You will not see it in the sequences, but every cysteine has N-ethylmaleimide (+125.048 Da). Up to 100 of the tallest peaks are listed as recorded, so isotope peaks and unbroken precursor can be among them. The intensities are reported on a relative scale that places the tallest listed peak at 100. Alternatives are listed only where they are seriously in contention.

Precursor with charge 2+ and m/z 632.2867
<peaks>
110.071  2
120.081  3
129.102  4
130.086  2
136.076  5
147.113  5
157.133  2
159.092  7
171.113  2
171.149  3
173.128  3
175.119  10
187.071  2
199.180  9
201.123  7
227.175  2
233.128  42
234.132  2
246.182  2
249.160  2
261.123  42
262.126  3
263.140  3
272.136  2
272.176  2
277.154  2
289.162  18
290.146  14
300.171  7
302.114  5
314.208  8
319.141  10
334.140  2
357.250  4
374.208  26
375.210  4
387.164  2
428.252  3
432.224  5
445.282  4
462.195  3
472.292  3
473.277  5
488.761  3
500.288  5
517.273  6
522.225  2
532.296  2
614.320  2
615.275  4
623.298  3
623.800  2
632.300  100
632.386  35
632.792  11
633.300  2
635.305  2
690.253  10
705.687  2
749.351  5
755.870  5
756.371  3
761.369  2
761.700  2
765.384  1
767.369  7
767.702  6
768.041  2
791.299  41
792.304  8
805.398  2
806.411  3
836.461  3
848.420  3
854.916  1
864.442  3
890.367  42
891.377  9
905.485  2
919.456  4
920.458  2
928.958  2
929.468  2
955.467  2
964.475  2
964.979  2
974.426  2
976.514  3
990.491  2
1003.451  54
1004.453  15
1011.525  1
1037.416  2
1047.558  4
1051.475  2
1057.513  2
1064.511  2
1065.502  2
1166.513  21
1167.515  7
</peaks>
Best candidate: PYLVTCGDDR
Match confidence: near certain
Next best: none
Modifications: only the fixed ones | Theoretical neutral mass: 1262.5601 Da | Mass error: -1.0 ppm | Precursor neutral mass: 1262.559 Da
Peak labels: 1003.451 [y(8)]; 233.128 [a(2)]; 261.123 [b(2)]; 890.367 [y(7)]; 791.299 [y(6)]; 374.208 [b(3)]; 1166.513 [y(9)]; 1004.453 [y(8) isotope]; 290.146 [y(2)]; 690.253 [y(5)]; 175.119 [y(1)]; 891.377 [y(7) isotope]; 314.208 [internal LVT]; 792.304 [y(6) isotope]; 201.123 [internal VT]; 1167.515 [y(9) isotope]; 473.277 [b(4)]; 136.076 [imm(Y)]; 375.210 [b(3) isotope]; 445.282 [a(4)]; 462.195 [y(4)]; 173.128 [internal VT-CO]; 262.126 [b(2) isotope]; 272.136 [y(2)-H2O]; 974.426 [b(8)]; 277.154 [internal YL]; 249.160 [internal YL-CO]; 234.132 [a(2) isotope]; 387.164 [y(3)-H2O]

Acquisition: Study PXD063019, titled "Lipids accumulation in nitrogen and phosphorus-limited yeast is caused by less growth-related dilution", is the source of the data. The study covers Yarrowia lipolytica and Rhodotorula toruloides. Recorded for this sample: strain: IFO0880; material: cells; method: label-free data-dependent acquisition, Orbitrap Fusion Lumos. Enzyme used for proteolysis: trypsin. Precursors were fragmented using HCD.